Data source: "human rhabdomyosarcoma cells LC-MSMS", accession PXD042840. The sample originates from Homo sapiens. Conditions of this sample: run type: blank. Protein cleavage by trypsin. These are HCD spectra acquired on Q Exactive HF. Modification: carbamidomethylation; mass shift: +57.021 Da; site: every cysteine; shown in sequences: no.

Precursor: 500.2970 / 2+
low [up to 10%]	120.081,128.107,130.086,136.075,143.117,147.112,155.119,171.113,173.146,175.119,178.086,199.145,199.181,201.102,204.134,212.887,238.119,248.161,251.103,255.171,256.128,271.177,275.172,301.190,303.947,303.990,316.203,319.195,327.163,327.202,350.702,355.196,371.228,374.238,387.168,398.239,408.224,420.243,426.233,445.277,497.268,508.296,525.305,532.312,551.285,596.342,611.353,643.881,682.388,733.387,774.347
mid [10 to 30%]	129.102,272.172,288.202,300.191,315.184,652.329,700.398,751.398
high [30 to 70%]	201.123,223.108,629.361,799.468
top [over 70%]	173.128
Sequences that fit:
1. TVVAPSAVAGK: very high
Elemental formula: C44H78N12O14 | Calculated monoisotopic mass: 998.5760 Da | Precursor mass error: +3.4 ppm | Bonds covered: 9 of 10 | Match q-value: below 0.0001 | Protein match: NADH dehydrogenase [ubiquinone] 1 beta subcomplex subunit 11, mitochondrial (NDUFB11, Q9NX14) | Protein's organism: Homo sapiens | Measured neutral mass: 998.579 Da | Order not shown by the fragments: T1-V2
Peak assignments:
ion	m/z
a2	173.13
b2	201.12
y9	799.47
y7	629.36
y8	700.40
y7++	315.18
b3	300.19
y1-H2O	129.10
y3	275.17
internal-PSAVA	426.23
y4	374.24
internal-VAPS	355.20
internal-APS	256.13
y1	147.11
internal-VA	171.11
internal-VA-CO	143.12
y2	204.13
y5	445.28
y1-NH3	130.09
y6	532.31
y7-H2O	611.35
internal-VV	199.15
y8++	350.70
internal-APSA	327.16
internal-APS-H2O	238.12
b4	371.23
y8-H2O	682.39